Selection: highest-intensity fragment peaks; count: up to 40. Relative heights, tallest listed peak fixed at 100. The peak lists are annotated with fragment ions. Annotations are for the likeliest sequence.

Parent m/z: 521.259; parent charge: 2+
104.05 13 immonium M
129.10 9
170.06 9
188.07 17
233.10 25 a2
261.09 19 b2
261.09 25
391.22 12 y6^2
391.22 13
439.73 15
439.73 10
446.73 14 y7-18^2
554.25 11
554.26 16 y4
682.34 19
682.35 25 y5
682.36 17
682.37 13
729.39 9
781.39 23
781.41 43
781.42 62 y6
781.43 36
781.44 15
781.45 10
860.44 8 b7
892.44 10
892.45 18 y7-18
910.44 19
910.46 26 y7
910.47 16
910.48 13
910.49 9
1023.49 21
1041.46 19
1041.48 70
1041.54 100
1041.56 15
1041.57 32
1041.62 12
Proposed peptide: MEVKRESY, probability 0.99
PTMs: none
Molecular formula: C44H72N12O15S
Calculated monoisotopic mass: 1040.4961 Da
Explained intensity: 27%
Cleavages seen: 5 of 7
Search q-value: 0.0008
Observed mass: 1040.503 Da
Residues the ladder does not order: R5-S7

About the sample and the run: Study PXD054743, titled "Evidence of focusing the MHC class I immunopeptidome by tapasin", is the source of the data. Sample: Homo sapiens. Conditions of this sample: strain: LCL 721.220; material: B-lymphoblast cell line; genotype: HLA-B*44:02 with tapasin; extract: MHC class I immunoaffinity purified peptides, acid eluted; fraction: 7. No protease digestion was performed before the peptides were measured. What were the spectra measured on? TripleTOF 5600.